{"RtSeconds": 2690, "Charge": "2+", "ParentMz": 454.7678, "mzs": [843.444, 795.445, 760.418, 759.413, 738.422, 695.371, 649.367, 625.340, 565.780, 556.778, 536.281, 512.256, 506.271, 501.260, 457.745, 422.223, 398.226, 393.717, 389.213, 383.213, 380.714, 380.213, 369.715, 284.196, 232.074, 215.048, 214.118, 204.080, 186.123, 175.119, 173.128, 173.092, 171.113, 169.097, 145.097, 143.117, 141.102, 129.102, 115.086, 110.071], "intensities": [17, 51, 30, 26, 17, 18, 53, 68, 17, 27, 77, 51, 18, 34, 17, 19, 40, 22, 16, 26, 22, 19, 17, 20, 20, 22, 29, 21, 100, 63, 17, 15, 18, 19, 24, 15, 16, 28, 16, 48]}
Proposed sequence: LGLLEHAR (very strong)
Molecular formula: C40H69N13O11
Calculated monoisotopic mass: 907.5240 Da
Error: -3.2 ppm
Matched intensity: 36%
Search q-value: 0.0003
Source protein: V-type ATP synthase subunit D (DW712_18230, A0A139LAP1)
Organism: Bacteroides intestinalis
Residues whose order the peaks leave open: H6-A7
Peak identities: 175.119 y1; 383.213 y3; 512.256 y4; 625.340 y5; 738.422 y6; 369.715 y6^2; 795.445 y7; 398.226 y7^2; 171.113 b2; 284.196 b3; 143.117 a2; 110.071 immonium H
Another precursor seems to contribute: AC[Carbamidomethyl]ESAGHIFVDR (3+), giving 232.074 b2; 389.213 y3; 536.281 y4; 649.367 y5; 843.444 y7

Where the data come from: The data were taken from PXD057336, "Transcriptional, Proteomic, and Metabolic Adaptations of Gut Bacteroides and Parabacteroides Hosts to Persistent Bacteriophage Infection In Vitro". Proteins were subjected to digestion with trypsin. The spectra come from Orbitrap Exploris 480, and fragmentation was by HCD.